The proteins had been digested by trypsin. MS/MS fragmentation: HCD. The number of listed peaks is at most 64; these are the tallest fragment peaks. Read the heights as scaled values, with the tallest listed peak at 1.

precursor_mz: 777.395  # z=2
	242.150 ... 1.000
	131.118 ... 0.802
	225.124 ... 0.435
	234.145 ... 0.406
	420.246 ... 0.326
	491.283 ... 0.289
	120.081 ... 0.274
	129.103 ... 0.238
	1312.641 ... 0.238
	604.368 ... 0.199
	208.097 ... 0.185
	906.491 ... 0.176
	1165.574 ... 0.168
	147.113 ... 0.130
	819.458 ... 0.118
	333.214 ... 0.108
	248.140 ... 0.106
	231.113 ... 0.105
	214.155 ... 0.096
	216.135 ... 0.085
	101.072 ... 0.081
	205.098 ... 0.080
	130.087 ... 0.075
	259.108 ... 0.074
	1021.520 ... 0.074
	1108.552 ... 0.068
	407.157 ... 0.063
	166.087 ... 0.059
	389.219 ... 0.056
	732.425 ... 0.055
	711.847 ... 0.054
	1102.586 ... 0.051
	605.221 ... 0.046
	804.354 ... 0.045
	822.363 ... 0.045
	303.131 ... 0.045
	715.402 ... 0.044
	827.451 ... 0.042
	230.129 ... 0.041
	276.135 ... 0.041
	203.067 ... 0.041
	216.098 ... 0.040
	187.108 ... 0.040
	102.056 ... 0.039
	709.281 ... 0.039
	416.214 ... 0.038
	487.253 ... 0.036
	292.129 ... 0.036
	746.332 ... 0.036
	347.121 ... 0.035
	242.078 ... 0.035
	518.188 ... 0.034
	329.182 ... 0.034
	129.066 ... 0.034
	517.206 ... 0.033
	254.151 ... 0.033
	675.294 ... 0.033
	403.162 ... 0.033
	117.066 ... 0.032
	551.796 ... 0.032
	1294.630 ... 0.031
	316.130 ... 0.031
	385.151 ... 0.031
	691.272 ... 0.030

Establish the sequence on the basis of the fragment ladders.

At charge 2+, a precursor m/z of 777.395 gives a neutral mass of 1552.775 Da.

The y ladder begins at 19.018 (water plus a proton) and is read from the C-terminus:
y1 147.113: +128.095 = K
y2 234.145: +87.032 = S
y3 333.214: +99.069 = V
y4 420.246: +87.032 = S
y5 491.283: +71.037 = A
y6 604.368: +113.085 = L/I
y7 732.425: +128.057 = Q
y8 819.458: +87.033 = S
y9 906.491: +87.033 = S
y10 1021.520: +115.029 = D
y11 1108.552: +87.032 = S
y12 1165.574: +57.022 = G
y13 1312.641: +147.067 = F
The gap from the last y ion to the whole peptide (MH+) is 241.14, which corresponds to perhaps L/I + Q (order unknown)

b series | from N-terminus | start H+ (1.007):
b2 242.150: +241.143 = perhaps L/I + Q (order unknown)
b3 389.219: +147.069 = F
b 822.363: +433.144 = a gap, left open

What the steps support is <241.143>FGSDSSQLASVSK; they leave the rest open. L stands for leucine or isoleucine, which have the same mass.

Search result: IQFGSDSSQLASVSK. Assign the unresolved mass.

The gap of 241.143 is IQ, calculated 241.143.
The peptide's calculated mass is 1552.773 Da.

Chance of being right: 99%
Matched peaks: 147.113: y1+; 234.145: y2+; 333.214: y3+; 420.246: y4+; 491.283: y5+; 604.368: y6+; 732.425: y7+; 819.458: y8+; 906.491: y9+; 1021.520: y10+; 1108.552: y11+; 1165.574: y12+; 1312.641: y13+; 242.150: b2+; 389.219: b3+; 822.363: b8+; 129.103: y1-H2O+; 130.087: y1-NH3+; 216.135: y2-H2O+; 715.402: y7-NH3+; 1294.630: y13-H2O+; 711.847: y14-H2O++; 225.124: b2-NH3+; 804.354: b8-H2O+; 214.155: a2+; 187.108: internal-SV; 203.067: internal-SD; 205.098: internal-FG; 216.098: internal-SQ; 248.140: internal-QF-CO; 276.135: internal-QF; 292.129: internal-FGS; 303.131: internal-SSQ; 329.182: internal-SQL; 347.121: internal-GSDS; 407.157: internal-FGSD; 416.214: internal-SSQL; 101.072: Q immonium; 120.081: F immonium